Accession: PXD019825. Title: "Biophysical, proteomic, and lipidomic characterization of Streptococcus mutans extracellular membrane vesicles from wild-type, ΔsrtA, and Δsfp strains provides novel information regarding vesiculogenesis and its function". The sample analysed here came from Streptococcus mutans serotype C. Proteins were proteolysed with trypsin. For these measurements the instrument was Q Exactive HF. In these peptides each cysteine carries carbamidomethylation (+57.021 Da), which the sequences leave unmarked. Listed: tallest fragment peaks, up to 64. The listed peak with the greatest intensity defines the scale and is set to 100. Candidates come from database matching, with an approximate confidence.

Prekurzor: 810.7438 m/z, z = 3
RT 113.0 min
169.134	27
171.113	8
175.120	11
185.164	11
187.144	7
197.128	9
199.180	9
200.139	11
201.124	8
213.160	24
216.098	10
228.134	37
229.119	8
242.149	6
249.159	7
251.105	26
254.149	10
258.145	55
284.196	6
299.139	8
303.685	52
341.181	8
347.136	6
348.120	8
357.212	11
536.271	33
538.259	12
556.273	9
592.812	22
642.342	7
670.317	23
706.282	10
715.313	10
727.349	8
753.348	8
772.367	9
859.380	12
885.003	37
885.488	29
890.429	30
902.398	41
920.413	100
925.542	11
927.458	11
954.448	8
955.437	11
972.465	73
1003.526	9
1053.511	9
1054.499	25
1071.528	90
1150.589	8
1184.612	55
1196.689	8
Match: SGLVESGDNIVIVAGVPVGSGGTNTM
Estimated confidence: 0.90
Theoretical neutral mass: 2429.2108 Da
Error: -0.5 ppm
Matched intensity: 65%
Bonds covered: 8 of 25
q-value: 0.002
Species: Streptococcus mutans
Measured neutral mass: 2429.210 Da
Specificity: one end was not made by the enzyme
Residues whose order the peaks leave open: S1-L3, E5-N9, V13-V16, P17-N24, T25-M26
Fragment annotation:
ion	m/z
internal VP-CO	169.134
internal GL	171.113
internal LV-CO	185.164
internal VP	197.128
internal NI-CO	200.139
internal VE-CO	201.124
internal LV	213.160
internal TN	216.098
internal NI	228.134
internal VE	229.119
y2	251.105
internal GVP	254.149
b3	258.145
internal IVA	284.196
internal PVGS	341.181
y3-H2O	347.136
y3-NH3	348.120
b4	357.212
y8-H2O	706.282
b9	859.380
y10-H2O	902.398
y10	920.413
b10-H2O	954.448
b10-NH3	955.437
b10	972.465
b11-H2O	1053.511
b11-NH3	1054.499
b11	1071.528
b12	1184.612